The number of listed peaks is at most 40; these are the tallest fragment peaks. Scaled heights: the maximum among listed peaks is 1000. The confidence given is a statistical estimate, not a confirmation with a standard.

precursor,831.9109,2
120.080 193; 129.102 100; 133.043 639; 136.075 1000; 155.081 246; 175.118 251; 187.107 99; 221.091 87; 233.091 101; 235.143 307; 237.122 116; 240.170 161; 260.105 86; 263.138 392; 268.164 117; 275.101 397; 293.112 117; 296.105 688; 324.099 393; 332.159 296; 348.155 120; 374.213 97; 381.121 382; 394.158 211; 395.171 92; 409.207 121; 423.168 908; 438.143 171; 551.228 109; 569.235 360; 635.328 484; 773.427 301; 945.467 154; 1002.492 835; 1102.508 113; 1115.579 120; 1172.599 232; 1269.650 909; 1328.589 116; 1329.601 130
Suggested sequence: [Acetyl]-SYTPGIGGDSAQLAQR
Match confidence: firm, 99%
PTMs: acetylation on the N-terminus | Molecular formula: C70H111N21O26 | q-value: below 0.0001 | Source protein: Syntaxin-7 (Stx7, O70439) | Taxon: Mus musculus | Neutral mass: 1661.807 Da | Order not shown by the fragments: S1-Y2, G8-D9, S10-L13, A14-Q15
Peaks accounted for: y1 +R at 175.118, y3 +AQ at 374.213, y7 at 773.427, y9 +GD at 945.467, y10 +G at 1002.492, y11 +I at 1115.579, y12 +G at 1172.599, y13 +P at 1269.650, y13++ at 635.328, b2 +[Acetyl]-SY at 293.112, b3 +T at 394.158, b2-H2O at 275.101, int. PG at 155.081, int. PGI at 268.164, imm Y at 136.075

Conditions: Species sampled: Mus musculus. Experimental condition: treatment: proximity labeling with Lamp1 bait. Peptides were produced with trypsin as the protease. Tandem mass spectra were obtained on Q Exactive by means of HCD fragmentation.